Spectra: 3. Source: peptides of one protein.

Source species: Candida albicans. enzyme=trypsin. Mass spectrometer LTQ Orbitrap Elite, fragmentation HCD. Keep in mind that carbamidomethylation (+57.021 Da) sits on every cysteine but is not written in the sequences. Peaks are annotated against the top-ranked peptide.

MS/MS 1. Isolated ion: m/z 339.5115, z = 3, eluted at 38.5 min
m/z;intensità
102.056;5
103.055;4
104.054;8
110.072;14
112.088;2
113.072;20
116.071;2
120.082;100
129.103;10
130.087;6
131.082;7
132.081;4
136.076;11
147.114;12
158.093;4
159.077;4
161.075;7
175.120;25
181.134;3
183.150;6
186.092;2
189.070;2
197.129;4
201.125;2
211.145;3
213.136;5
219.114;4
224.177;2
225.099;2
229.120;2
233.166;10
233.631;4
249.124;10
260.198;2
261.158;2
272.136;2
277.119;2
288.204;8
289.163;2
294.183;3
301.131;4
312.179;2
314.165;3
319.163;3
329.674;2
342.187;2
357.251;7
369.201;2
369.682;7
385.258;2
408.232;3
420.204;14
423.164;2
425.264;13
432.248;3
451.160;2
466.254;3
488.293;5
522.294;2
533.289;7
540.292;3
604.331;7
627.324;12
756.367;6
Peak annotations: [(175.120, "y1 +R"), (288.204, "y2 +I"), (425.264, "y3 +H"), (213.136, "y3^2"), (540.292, "y4 +D"), (627.324, "y5 +S"), (314.165, "y5^2"), (756.367, "y6 +E"), (261.158, "b2 +LF"), (158.093, "y1-NH3"), (369.682, "y6-H2O^2"), (233.166, "a2"), (249.124, "FE-CO internal"), (277.119, "FE internal"), (102.056, "E immonium"), (110.072, "H immonium"), (112.088, "R-NH3 immonium"), (120.082, "F immonium")]
Possible peptides:
- LFESDHIR [99%]

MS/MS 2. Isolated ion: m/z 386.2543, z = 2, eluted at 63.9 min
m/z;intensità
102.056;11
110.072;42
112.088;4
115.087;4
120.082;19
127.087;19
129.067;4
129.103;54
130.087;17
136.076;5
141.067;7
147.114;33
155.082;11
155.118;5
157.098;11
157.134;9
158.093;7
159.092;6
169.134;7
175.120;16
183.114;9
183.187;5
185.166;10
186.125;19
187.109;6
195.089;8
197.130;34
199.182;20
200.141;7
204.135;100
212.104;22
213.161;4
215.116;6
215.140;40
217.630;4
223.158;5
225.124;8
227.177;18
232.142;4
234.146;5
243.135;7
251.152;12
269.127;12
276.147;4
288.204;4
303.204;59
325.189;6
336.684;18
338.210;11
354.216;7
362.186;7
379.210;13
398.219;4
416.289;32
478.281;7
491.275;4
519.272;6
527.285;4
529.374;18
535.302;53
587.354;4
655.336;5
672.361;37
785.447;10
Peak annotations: [(147.114, "y1 +K"), (204.135, "y2 +G"), (303.204, "y3 +V"), (416.289, "y4 +L"), (529.374, "y5 +L"), (243.135, "b2 +EL"), (129.103, "y1-H2O"), (130.087, "y1-NH3"), (186.125, "y2-H2O"), (187.109, "y2-NH3"), (225.124, "b2-H2O"), (338.210, "b3-H2O"), (102.056, "a1"), (215.140, "a2")]
Possible peptides:
- ELLLVGK [99%]

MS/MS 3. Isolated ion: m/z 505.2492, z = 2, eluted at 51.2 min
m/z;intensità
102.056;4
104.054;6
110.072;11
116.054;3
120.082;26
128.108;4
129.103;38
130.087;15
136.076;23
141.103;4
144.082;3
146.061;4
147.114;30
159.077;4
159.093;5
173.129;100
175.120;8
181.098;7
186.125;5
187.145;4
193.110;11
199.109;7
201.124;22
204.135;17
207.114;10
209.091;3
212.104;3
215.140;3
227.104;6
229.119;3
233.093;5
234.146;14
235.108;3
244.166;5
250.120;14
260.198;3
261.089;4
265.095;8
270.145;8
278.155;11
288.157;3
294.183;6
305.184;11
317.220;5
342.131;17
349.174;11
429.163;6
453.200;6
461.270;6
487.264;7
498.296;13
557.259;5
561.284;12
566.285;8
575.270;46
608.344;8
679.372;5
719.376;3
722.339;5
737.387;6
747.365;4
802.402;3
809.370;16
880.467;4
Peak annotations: [(147.114, "y1 +K"), (234.146, "y2 +S"), (349.174, "y3 +D"), (575.270, "y5 +PE"), (722.339, "y6 +F"), (809.370, "y7 +S"), (201.124, "b2 +SL"), (288.157, "b3 +S"), (129.103, "y1-H2O"), (130.087, "y1-NH3"), (557.259, "y5-H2O"), (270.145, "b3-H2O"), (173.129, "a2"), (199.109, "PE-CO internal"), (207.114, "SF-CO internal"), (209.091, "PE-H2O internal"), (227.104, "PE internal"), (235.108, "SF internal"), (342.131, "PED internal"), (429.163, "PEDS internal"), (102.056, "E immonium"), (120.082, "F immonium")]
Possible peptides:
- SLSFPEDSK [99%]

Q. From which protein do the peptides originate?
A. Uncharacterized protein (CAALFM_C306050CA, A0A1D8PKI6).

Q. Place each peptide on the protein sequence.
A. SLSFPEDSK (164-172), ELLLVGK (244-250), LFESDHIR (251-258).

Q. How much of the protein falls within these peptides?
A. That is 24 of 291 residues, so 8%.